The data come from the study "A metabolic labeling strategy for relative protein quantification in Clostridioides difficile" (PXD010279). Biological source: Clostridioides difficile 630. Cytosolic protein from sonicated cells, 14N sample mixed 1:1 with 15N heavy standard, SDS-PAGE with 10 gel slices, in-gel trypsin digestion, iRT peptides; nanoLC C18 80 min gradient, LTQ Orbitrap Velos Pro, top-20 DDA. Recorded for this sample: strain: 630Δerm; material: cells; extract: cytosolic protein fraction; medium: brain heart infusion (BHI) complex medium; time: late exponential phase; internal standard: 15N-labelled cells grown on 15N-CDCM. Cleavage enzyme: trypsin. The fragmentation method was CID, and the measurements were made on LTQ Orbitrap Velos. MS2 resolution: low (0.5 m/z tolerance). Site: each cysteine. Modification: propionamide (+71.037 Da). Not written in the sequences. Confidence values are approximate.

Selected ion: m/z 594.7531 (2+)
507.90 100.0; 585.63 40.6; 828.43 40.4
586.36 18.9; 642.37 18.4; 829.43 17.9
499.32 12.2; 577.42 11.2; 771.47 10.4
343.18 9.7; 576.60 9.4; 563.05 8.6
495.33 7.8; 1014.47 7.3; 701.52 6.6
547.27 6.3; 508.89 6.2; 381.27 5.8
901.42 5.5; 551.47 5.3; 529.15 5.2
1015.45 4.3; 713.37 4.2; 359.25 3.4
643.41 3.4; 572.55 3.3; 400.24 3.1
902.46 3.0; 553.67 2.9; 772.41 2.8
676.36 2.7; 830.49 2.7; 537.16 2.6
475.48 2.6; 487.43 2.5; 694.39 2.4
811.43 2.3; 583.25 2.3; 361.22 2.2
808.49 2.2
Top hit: SSWGEFNSM[+15.9949]K [near certain, 99%]
PTMs: oxidation on M9 | Monoisotopic mass: 1187.4917 Da | Error: -0.1 ppm | Cleavages seen: 7 of 9 | Organism: Clostridioides difficile | Neutral mass: 1187.492 Da | Stretches of unproven order: S8-K10
Fragment matches:
507.90 100.0 y8++; 585.63 40.6 precursor-H2O++; 828.43 40.4 y7
586.36 18.9 unknown; 642.37 18.4 y5; 829.43 17.9 y7 M+1
499.32 12.2 unknown; 577.42 11.2 unknown; 771.47 10.4 y6
343.18 9.7 b3-H2O; 576.60 9.4 unknown; 563.05 8.6 unknown
495.33 7.8 y4; 1014.47 7.3 unknown; 701.52 6.6 unknown
547.27 6.3 b5; 508.89 6.2 unknown; 381.27 5.8 y3
901.42 5.5 unknown; 551.47 5.3 y9++; 529.15 5.2 unknown
1015.45 4.3 unknown; 713.37 4.2 unknown; 359.25 3.4 unknown
643.41 3.4 y5 M+1; 572.55 3.3 unknown; 400.24 3.1 b4-H2O
902.46 3.0 unknown; 553.67 2.9 unknown; 772.41 2.8 y6 M+1
676.36 2.7 b6-H2O; 830.49 2.7 unknown; 537.16 2.6 unknown
475.48 2.6 unknown; 487.43 2.5 unknown; 694.39 2.4 b6
811.43 2.3 y7-NH3; 583.25 2.3 unknown; 361.22 2.2 b3
808.49 2.2 b7